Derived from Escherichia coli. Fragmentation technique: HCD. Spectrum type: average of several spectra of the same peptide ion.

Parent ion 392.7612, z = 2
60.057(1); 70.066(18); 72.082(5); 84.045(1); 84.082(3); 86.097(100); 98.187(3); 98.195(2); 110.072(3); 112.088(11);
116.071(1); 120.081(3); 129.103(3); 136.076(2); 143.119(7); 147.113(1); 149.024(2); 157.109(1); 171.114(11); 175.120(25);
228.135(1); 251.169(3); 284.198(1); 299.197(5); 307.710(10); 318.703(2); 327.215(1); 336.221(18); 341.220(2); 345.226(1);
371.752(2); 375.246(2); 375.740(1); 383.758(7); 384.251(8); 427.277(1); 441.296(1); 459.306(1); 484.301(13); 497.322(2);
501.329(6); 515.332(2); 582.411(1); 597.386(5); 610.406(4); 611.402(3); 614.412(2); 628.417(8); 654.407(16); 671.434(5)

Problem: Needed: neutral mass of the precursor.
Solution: The m/z less the proton mass (1.00728), all multiplied by 2, is 783.508 Da.

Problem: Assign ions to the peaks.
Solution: 86.097 is imm(L/I), 112.088 is imm(R-NH3), 143.119 is a2, 157.109 is y1-H2O, 171.114 is b2, 175.120 is y1, 228.135 is internal GLG, 251.169 is y4^2, 284.198 is b3, 299.197 is y5-NH3^2, 307.710 is y5^2, 327.215 is internal GLR, 336.221 is y6^2, 341.220 is b4, 383.758 is precursor-H2O^2, 384.251 is precursor-NH3^2, 427.277 is y3-NH3, 484.301 is y4-NH3, 501.329 is y4, 582.411 is a6, 597.386 is y5-NH3, 610.406 is b6, 611.402 is b6 M+1, 614.412 is y5, 654.407 is y6-NH3, 671.434 is y6

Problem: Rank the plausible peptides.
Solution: LGLGLRR
Confidence: 98%

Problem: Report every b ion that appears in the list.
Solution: b2, b3, b4 and b6.